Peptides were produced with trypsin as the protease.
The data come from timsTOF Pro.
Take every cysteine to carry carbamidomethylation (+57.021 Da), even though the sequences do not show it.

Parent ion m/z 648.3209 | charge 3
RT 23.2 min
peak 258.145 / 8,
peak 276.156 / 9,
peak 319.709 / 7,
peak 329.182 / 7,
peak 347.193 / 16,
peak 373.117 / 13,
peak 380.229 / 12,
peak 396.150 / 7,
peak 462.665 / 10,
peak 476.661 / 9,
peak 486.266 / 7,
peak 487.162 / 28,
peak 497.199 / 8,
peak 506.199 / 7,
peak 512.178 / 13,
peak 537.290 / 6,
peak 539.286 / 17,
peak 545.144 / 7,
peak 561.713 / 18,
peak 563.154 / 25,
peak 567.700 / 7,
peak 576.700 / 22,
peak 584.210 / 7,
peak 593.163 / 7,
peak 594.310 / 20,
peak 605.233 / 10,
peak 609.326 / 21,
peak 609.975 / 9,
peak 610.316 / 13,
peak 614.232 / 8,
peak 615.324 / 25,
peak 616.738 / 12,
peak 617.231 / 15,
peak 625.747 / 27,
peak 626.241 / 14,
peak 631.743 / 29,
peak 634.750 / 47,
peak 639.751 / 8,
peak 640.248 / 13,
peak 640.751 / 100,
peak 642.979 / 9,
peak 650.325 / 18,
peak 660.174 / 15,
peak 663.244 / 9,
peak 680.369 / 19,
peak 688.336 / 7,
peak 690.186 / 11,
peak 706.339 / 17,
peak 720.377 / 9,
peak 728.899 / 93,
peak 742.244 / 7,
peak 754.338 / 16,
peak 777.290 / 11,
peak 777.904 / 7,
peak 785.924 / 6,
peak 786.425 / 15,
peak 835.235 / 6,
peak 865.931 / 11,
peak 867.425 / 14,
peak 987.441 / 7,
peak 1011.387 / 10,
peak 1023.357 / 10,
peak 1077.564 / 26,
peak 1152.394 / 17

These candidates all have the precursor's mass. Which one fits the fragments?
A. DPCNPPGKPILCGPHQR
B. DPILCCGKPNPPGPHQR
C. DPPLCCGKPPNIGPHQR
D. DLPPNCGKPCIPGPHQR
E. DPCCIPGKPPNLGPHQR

Answer: A (DPCNPPGKPILCGPHQR). Compare the matched b and y ions: 13 for A, 3 for B, 3 for C, 2 for D and 5 for E.

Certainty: 0.99
Assigned peaks: 537.290 is y4; 594.310 is y5 +G; 754.338 is y6 +C; 867.425 is y7 +L; 1077.564 is y9 +PI; 539.286 is y9^2; 680.369 is y12^2 +PGK; 728.899 is y13^2 +P; 785.924 is y14^2 +N; 865.931 is y15^2 +C; 609.975 is y16^3 +P; 373.117 is b3 +DPC; 487.162 is b4 +N; 584.210 is b5 +P; 720.377 is y13-NH3^2; 380.229 is int. PPGK